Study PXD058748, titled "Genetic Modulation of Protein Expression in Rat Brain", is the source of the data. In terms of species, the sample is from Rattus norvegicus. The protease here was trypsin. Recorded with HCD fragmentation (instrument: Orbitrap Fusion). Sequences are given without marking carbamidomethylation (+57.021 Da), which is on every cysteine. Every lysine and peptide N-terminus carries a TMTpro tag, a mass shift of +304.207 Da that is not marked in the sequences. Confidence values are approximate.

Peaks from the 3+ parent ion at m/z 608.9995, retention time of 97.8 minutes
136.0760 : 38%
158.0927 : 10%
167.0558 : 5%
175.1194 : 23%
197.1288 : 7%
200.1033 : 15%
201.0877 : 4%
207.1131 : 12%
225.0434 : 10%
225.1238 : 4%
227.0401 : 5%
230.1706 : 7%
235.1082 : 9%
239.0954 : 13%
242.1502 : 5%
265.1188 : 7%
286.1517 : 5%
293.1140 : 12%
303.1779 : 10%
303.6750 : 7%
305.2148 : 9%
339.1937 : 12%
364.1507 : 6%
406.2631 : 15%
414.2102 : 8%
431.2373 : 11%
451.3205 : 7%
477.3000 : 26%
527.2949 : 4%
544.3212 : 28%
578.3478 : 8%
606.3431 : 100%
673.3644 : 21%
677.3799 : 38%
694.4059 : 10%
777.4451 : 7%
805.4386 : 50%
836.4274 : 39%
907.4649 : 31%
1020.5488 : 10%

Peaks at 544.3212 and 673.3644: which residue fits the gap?
A residue mass of 129.0426, that of glutamate (E), matches the observed gap of 129.0432.

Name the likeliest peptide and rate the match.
{"TAEAQLAYELQGAR": 0.99}

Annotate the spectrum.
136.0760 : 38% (Imm-Y)
158.0927 : 10% (y1-17)
167.0558 : 5% (?)
175.1194 : 23% (y1)
197.1288 : 7% (?)
200.1033 : 15% (int(AQ))
201.0877 : 4% (int(AE))
207.1131 : 12% (int(AY-28))
225.0434 : 10% (?)
225.1238 : 4% (?)
227.0401 : 5% (?)
230.1706 : 7% (?)
235.1082 : 9% (int(AY))
239.0954 : 13% (?)
242.1502 : 5% (int(QL))
265.1188 : 7% (int(YE-28))
286.1517 : 5% (y3-17)
293.1140 : 12% (int(YE))
303.1779 : 10% (y3)
303.6750 : 7% (?)
305.2148 : 9% (cleaved tag)
339.1937 : 12% (?)
364.1507 : 6% (int(AYE))
406.2631 : 15% (b1)
414.2102 : 8% (y4-17)
431.2373 : 11% (y4)
451.3205 : 7% (?)
477.3000 : 26% (b2)
527.2949 : 4% (y5-17)
544.3212 : 28% (y5)
578.3478 : 8% (a3)
606.3431 : 100% (b3)
673.3644 : 21% (y6)
677.3799 : 38% (b4)
694.4059 : 10% (?)
777.4451 : 7% (a5)
805.4386 : 50% (b5)
836.4274 : 39% (y7)
907.4649 : 31% (y8)
1020.5488 : 10% (y9)